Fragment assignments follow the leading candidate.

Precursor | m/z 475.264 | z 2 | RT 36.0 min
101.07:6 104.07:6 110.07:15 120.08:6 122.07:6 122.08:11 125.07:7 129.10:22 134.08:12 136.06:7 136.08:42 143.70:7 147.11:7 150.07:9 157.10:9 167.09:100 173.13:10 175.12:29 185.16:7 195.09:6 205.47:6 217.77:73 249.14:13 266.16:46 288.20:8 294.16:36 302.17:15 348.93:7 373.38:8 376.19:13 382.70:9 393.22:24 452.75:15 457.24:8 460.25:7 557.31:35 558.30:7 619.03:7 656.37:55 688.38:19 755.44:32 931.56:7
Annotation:
175.12: y(1)
460.25: y(4)
557.31: y(5)
656.37: y(6)
755.44: y(7)
294.16: b(2)
393.22: b(3)
167.09: a(1)
266.16: a(2)
129.10: int. GV-CO
157.10: int. GV
110.07: immonium H
What it could be:
#1 H(cam)VVPGVER (75%)
#2 (cam)-HVVPGVER (15%)
Localization is not certain.
Source protein: 3'-5' exoribonuclease HELZ2 (HELZ2, Q9BYK8); Residues: 547-554; Species: Homo sapiens; Neutral mass: 948.513 Da

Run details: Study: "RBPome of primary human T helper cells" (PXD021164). Sample: Homo sapiens. Sample conditions: material: induced regulatory CD4+ T cells; treatment: UV crosslinking; extract: oligo-dT RNA interactome capture eluate, RNase treated. The proteins were cleaved with trypsin. Peptides were fragmented with HCD and the spectra were recorded on Q Exactive HF.